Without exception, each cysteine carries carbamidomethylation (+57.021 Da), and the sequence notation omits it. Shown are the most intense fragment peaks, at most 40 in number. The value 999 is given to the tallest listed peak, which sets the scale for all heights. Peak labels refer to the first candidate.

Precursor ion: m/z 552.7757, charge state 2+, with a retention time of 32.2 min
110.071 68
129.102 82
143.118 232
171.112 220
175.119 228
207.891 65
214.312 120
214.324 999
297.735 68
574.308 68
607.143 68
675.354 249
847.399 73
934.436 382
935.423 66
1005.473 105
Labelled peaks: 110.071 = imm H, 143.118 = a2, 171.112 = b2, 175.119 = y1, 574.308 = y4, 675.354 = y5, 847.399 = y7, 934.436 = y8, 1005.473 = y9
Proposed sequence: VASGDTYVHR
Probability: 0.99
Close rivals: -
Elemental formula: C47H73N15O16
Monoisotopic mass: 1103.5360 Da
Mass error: +0.8 ppm
Bonds covered: 6 of 9
Order not fixed by the main ion series: G4-D5, Y7-H9

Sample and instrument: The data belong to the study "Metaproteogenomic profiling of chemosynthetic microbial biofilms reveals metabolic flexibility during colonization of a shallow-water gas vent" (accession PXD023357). The sample: organism: microbial mat metagenome (Epsilon- and Gammaproteobacteria); material: filamentous microbial biofilm; setting: shallow-water marine gas vent, about 3 m depth; extract: total protein, Laemmli buffer and urea, in-gel trypsin digest; method: label-free nanoLC-MS/MS, C18, Q Exactive HF, data-dependent acquisition. Digested with trypsin.